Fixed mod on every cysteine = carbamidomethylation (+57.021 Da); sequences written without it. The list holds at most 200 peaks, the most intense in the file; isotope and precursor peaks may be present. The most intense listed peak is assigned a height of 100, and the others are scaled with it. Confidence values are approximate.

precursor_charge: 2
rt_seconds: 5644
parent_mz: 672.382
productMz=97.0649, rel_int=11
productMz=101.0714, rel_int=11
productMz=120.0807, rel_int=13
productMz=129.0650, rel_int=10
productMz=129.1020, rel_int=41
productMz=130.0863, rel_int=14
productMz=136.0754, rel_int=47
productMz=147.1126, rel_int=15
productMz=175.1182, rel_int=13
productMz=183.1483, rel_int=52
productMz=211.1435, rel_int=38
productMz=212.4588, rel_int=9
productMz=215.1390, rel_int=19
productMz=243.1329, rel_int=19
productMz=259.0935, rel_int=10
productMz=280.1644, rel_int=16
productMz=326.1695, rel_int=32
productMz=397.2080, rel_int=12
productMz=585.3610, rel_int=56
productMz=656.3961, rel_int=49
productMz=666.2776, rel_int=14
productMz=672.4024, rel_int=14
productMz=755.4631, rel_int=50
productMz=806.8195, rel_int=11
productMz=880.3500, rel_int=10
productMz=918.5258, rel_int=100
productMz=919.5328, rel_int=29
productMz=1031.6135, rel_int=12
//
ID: AGSPLYVAPEVLK (very high, 99%)
Modifications: none; Molecular formula: C63H102N14O18; Share of listed intensity explained: 78%; Bond coverage: 7 of 12; Protein: Uncharacterized protein (CHLRE_06g265550v5, A0A2K3DMY0); Species: Chlamydomonas reinhardtii; Residues the ladder does not order: A1-G2, S3-P4, P9-L12
Fragment ions:
ion	m/z
y1 +K	147.1126
y5	585.3610
y6 +A	656.3961
y7 +V	755.4631
y8 +Y	918.5258
y9 +L	1031.6135
b2 +AG	129.0650
y1-18	129.1020
y1-17	130.0863
a2	101.0714
int. PL-28	183.1483
int. PL	211.1435
int. PEV	326.1695
int. VAPE	397.2080
imm(Y)	136.0754
y8 isotope	919.5328

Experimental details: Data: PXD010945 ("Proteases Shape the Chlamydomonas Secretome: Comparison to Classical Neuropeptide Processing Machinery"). Organism of origin: Chlamydomonas reinhardtii. Experimental condition: material: soluble secretome of mating gametes; extract: SDS-PAGE gel slice, tryptic digest. The enzyme used for digestion was trypsin. The experiment used Orbitrap Fusion as its mass spectrometer.